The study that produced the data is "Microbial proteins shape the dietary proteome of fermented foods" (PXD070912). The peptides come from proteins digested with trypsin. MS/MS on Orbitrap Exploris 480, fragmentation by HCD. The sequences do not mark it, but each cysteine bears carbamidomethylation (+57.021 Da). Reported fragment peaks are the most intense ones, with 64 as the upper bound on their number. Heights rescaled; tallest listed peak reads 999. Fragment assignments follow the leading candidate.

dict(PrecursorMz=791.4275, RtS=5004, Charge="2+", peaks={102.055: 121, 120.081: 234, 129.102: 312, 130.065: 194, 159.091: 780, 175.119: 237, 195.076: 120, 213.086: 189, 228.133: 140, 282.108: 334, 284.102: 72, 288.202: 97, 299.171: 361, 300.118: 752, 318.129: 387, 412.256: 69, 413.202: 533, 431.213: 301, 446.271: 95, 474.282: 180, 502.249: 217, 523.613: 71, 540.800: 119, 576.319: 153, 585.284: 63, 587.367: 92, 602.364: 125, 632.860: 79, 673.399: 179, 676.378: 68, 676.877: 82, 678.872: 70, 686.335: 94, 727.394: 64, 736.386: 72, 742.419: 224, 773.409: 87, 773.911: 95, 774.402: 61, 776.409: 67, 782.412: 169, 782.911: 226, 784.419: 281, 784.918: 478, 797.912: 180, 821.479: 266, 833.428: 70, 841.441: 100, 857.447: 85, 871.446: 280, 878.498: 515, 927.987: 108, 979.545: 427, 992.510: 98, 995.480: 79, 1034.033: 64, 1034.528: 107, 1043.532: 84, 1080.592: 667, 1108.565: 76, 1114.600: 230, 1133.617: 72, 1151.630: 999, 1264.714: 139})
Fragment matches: 1080.592 [y9], 540.800 [y9++], 1151.630 [y10 +A], 576.319 [y10++], 1264.714 [y11 +L], 632.860 [y11++], 676.378 [y12++ +S], 318.129 [b3 +TES], 431.213 [b4 +L], 502.249 [b5 +A], 129.102 [y1-H2O], 1133.617 [y10-H2O], 213.086 [b2-H2O], 300.118 [b3-H2O], 413.202 [b4-H2O], 782.412 [precursor-H2O++], 782.911 [precursor-NH3++], 102.055 [immonium E], 676.877 [y12++ isotope]
Assignment: TESLAHEKVPTELK (tentative)